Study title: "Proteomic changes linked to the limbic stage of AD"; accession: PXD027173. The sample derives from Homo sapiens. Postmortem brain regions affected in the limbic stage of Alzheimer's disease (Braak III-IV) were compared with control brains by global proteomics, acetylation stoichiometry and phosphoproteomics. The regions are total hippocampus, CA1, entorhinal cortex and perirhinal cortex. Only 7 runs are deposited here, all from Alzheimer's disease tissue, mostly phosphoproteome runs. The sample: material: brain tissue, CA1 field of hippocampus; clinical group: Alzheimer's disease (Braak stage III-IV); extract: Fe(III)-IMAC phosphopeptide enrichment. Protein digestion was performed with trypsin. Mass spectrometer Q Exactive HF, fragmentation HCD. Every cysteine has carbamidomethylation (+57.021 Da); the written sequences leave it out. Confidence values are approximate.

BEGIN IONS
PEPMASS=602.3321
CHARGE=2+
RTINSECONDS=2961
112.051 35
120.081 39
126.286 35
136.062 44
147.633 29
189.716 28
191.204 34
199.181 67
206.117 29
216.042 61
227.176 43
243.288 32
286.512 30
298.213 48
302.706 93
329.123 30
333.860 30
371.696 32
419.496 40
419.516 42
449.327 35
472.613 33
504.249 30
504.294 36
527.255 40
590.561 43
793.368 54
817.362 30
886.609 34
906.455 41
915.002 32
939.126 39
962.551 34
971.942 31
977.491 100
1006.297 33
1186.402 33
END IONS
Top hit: LLASGSDDAKVK
Est. probability: 60%
Could also be: none found
Precursor neutral mass: 1202.650 Da
Assigned peaks: y(9) = 906.455, y(10) = 977.491, b(2) = 227.176, b(3) = 298.213, a(2) = 199.181